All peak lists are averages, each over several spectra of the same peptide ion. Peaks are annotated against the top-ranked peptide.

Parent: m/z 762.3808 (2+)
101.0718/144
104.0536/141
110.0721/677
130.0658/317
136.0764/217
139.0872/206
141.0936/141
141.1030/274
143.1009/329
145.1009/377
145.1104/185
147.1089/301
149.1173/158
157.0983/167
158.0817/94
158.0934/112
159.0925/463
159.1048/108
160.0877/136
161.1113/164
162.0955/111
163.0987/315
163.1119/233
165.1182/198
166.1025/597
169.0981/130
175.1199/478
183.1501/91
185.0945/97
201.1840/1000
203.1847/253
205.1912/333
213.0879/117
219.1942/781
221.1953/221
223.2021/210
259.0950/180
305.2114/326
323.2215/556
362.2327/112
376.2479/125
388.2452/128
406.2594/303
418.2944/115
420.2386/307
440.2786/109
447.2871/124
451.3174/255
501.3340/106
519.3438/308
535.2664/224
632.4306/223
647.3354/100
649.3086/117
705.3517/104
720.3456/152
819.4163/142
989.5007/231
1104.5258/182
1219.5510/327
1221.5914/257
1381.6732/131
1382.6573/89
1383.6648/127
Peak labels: [(175.12, "y(1)+"), (705.35, "y(5)+"), (989.50, "y(8)+"), (1104.53, "y(9)+"), (420.24, "b(1)+"), (535.27, "b(2)+"), (649.31, "b(3)+"), (720.35, "b(4)+"), (819.42, "b(5)+"), (158.09, "y(1)-NH3+"), (159.09, "Imm-W"), (305.21, "cleaved tag")]
Shortlist: {"(+304.21)-DDNAVWTGWR": "99%"}
Chemical formula: C61[13C]7H98N19[15N]O20
Intensity explained: 19%
Source protein: 5-oxoprolinase subunit C (pxpC, P75745)
Protein positions: 82-91
Order taken from the database: W6-W9

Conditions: The origin of the sample is Escherichia coli. Acquired with HCD fragmentation.